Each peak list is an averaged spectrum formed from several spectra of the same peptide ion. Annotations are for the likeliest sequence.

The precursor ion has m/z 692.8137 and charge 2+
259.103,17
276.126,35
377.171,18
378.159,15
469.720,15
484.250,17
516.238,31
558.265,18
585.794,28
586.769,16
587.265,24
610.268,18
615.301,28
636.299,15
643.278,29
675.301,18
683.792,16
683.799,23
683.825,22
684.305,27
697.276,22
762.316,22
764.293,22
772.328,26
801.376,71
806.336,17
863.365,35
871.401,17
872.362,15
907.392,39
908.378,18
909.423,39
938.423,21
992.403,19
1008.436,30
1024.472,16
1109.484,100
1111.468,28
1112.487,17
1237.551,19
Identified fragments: 643.278 [y(5)+] | 806.336 [y(6)+] | 907.392 [y(7)+] | 1008.436 [y(8)+] | 1109.484 [y(9)+] | 1237.551 [y(10)+] | 276.126 [b(2)+] | 377.171 [b(3)+] | 610.268 [y(10)-H2O++] | 259.103 [b(2)-NH3+] | 683.799 [parent-H2O++] | 684.305 [parent-NH3++]
Candidates:
1. FQTTTYC(+57.02)HVEV (near certain, 99%)
PTMs: carbamidomethylation on C7
Share of listed intensity explained: 36%

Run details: This one is from Zea mays. Fragmentation was done with CID.